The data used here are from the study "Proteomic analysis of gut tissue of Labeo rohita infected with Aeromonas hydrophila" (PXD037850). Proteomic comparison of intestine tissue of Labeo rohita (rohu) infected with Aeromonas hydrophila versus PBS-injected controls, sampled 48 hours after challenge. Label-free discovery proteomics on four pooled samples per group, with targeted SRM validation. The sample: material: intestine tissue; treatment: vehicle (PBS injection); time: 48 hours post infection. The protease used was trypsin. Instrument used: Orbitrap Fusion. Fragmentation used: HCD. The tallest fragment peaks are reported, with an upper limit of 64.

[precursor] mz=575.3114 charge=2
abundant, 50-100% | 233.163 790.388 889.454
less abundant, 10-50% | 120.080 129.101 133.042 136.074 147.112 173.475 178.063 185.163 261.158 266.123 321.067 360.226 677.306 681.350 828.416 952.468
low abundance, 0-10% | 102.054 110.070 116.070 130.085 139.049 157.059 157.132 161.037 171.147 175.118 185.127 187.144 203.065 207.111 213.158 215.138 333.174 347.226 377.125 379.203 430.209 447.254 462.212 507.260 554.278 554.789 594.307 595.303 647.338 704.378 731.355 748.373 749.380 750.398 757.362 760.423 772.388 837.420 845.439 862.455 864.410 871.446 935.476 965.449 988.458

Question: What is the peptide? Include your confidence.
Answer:
#1 FIVLSQEGEK | 0.99

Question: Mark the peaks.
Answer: 102.054 imm. E, 120.080 imm. F, 129.101 y1-H2O, 130.085 y1-NH3, 147.112 y1, 185.163 int(IV-CO), 213.158 int(IV), 233.163 a2, 261.158 b2, 333.174 y3, 360.226 b3, 462.212 y4, 677.306 y6, 790.388 y7, 871.446 y8-H2O, 889.454 y8